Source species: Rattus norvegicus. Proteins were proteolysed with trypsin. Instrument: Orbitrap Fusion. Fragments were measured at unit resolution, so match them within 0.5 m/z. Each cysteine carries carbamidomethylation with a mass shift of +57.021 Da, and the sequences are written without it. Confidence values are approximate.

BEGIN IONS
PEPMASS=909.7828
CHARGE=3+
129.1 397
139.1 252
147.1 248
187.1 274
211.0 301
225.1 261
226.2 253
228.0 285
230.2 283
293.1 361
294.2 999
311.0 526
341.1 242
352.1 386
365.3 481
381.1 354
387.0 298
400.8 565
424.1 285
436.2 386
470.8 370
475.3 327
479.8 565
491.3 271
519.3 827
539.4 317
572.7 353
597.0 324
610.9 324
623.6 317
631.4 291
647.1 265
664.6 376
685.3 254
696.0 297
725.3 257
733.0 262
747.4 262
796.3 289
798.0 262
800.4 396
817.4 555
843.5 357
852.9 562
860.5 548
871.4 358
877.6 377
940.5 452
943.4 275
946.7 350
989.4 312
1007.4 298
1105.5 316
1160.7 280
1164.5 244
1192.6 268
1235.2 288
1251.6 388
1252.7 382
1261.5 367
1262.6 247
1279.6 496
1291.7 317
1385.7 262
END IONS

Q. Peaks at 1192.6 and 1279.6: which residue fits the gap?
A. They sit 87.0 apart, and that matches serine (S) (residue mass 87.0).

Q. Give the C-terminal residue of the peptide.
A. Lysine, K.

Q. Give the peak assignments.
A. 129.1 a1 or y1-H2O, 147.1 y1, 294.2 y2 or b2, 365.3 y3, 400.8 b7++, 436.2 b8++, 479.8 b9++, 491.3 a4, 519.3 b4, 539.4 y5, 597.0 b11++, 623.6 b18+++, 725.3 y14++, 800.4 b7, 860.5 y8, 871.4 b8, 940.5 b9-H2O, 1007.4 y9, 1105.5 b10 or y22++, 1192.6 b11, 1279.6 b12

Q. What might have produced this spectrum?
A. {"RHPQPLAASFSSPGSSLFSSFSSAM[Oxidation]K": "fairly confident, 90%"}